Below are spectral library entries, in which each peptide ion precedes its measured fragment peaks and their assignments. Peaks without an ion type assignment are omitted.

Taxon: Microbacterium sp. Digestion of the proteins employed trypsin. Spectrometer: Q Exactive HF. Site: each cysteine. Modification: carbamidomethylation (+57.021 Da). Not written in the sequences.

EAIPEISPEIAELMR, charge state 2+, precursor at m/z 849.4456
(173.092 170) <a2>; (175.120 130) <y1>; (183.076 126) <b2-H2O>
(185.093 22) <internal-SP>; (199.108 289) <internal-PE-CO>; (201.087 596) <b2>
(201.124 64) <internal-IS>; (227.103 999) <internal-PE>; (306.157 21) <y2>
(314.136 50) <internal-SPE>; (314.173 66) <b3>; (340.187 322) <internal-IPE>
(419.246 59) <y3>; (427.220 181) <internal-PEIS>; (540.271 71) <b5>
(548.287 18) <y4>; (619.324 84) <y5>; (732.411 72) <y6>
(958.504 778) <y8>; (1045.536 718) <y9>; (1158.619 463) <y10>
(1287.674 118) <y11>; (1384.717 853) <y12>
Conf.: 99%

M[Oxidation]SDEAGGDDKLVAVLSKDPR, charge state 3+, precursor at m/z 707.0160
(158.093 15) <y1-NH3>; (171.077 17) <b2-CH4SO>; (175.119 130) <y1>
(207.080 40) <a2>; (216.134 25) <internal-SK>; (235.075 74) <b2>
(244.129 11) <internal-DK>; (245.077 10) <internal-DE>; (254.161 23) <y2-H2O>
(255.144 29) <y2-NH3>; (272.171 999) <y2>; (286.103 11) <b3-CH4SO>
(331.161 27) <internal-SKD>; (350.101 35) <b3>; (444.246 33) <internal-LSKD>
(479.145 26) <b4>; (550.183 10) <b5>; (602.325 25) <y5>
(715.411 27) <y6>; (814.473 18) <y7>; (885.516 38) <y8>
(984.588 19) <y9>
Conf.: 99%

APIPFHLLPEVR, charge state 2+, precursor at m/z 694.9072
(110.072 837) <H immonium>; (120.081 210) <F immonium>; (141.103 550) <a2>
(169.097 999) <b2>; (175.119 423) <y1>; (183.149 122) <internal-PI-CO>
(211.145 144) <internal-PI>; (264.171 105) <b3-H2O>; (274.187 397) <y2>
(382.187 175) <internal-PFH>; (500.282 366) <y4>; (613.368 456) <y5>
(726.452 498) <y6>; (1107.628 969) <y9>
Conf.: 99%

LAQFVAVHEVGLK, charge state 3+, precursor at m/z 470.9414
(101.071 472) <Q immonium>; (110.072 275) <H immonium>; (120.081 908) <F immonium>
(129.102 306) <y1-H2O>; (130.087 255) <y1-NH3>; (143.118 180) <internal-VA-CO>
(147.113 278) <y1>; (157.134 999) <a2>; (171.113 101) <internal-VA>
(185.128 441) <b2>; (200.103 505) <internal-AQ>; (219.149 341) <internal-FV-CO>
(247.145 115) <internal-FV>; (248.139 235) <internal-QF-CO>; (276.135 52) <internal-QF>
(313.187 54) <b3>; (317.218 138) <y3>; (318.181 86) <internal-FVA>
(347.171 126) <internal-AQF>; (416.288 175) <y4>; (545.331 203) <y5>
(682.385 431) <y6>; (781.452 228) <y7>; (852.497 467) <y8>
(951.568 265) <y9>; (1098.624 150) <y10>
Conf.: 99%